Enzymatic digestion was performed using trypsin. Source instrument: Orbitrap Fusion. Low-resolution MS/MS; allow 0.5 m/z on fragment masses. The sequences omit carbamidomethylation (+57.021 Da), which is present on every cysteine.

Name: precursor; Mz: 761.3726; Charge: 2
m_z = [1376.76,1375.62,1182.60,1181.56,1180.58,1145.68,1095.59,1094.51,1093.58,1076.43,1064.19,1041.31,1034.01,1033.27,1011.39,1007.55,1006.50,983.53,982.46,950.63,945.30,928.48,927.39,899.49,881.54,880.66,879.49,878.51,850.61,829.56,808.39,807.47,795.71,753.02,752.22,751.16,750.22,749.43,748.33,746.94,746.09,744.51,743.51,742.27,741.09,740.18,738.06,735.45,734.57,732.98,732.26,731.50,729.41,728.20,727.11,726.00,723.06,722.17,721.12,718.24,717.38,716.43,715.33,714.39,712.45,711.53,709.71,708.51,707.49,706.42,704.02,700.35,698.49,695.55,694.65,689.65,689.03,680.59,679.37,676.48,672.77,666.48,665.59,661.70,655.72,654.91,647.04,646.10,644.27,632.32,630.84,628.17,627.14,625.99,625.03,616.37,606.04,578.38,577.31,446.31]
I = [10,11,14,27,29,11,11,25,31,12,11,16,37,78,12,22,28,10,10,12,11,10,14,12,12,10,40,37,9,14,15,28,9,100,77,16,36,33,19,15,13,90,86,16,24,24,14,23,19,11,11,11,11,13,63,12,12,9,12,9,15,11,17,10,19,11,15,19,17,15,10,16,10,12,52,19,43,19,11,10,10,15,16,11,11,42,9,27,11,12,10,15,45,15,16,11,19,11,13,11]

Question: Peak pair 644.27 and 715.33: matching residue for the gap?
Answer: Observed 71.06, residue mass 71.04, matched to alanine (A).

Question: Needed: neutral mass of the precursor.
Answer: The calculation (m/z − 1.00728) × 2 returns 1520.731 Da.

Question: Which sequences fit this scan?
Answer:
1. VNQSSGAATEMWIK (prob. 99%)

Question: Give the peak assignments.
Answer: {"y3": 446.31, "y4": 577.31, "b7": 644.27, "y12++": 654.91, "y5": 706.42, "b8": 715.33, "precursor-H2O++": 752.22, "y6": 807.47, "y6 isotope": 808.39, "y7": 878.51, "y9": 1006.50, "y9 isotope": 1007.55, "b11": 1076.43, "y10": 1093.58, "y10 isotope": 1094.51, "y11": 1180.58, "b13": 1375.62, "b13 isotope": 1376.76}